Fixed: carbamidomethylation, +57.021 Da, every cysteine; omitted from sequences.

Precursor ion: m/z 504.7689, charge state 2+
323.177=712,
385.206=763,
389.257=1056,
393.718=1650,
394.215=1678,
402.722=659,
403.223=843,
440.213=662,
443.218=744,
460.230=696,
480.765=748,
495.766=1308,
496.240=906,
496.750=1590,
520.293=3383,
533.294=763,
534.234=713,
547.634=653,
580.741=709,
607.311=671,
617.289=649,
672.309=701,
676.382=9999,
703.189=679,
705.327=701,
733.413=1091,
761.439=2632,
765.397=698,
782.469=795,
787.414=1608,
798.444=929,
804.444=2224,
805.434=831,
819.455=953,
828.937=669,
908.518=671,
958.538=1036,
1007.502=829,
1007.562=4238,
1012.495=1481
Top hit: GFQGVMK(+86.04)R
Estimated confidence: high, 90%
Elemental formula: C44H73N13O12S
Intensity explained: 40%
Cleavages seen: 4 of 7
Observed mass: 1007.523 Da
Residues whose order the peaks leave open: G1-F2, G4-V5, K7-R8
Assignments:
- y2, 389.257
- y3, 520.293
- y5, 676.382
- y6, 804.444
- y6^2+, 402.722
- y6-17, 787.414
- y6-17^2+, 394.215
- parent-18^2+, 495.766

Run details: The biological material was derived from Mus musculus. Experimental condition: material: kidney. Digestion: trypsin. Data acquired on timsTOF Pro. Where isotope peaks gave a fragment's charge, it was converted to its singly charged m/z.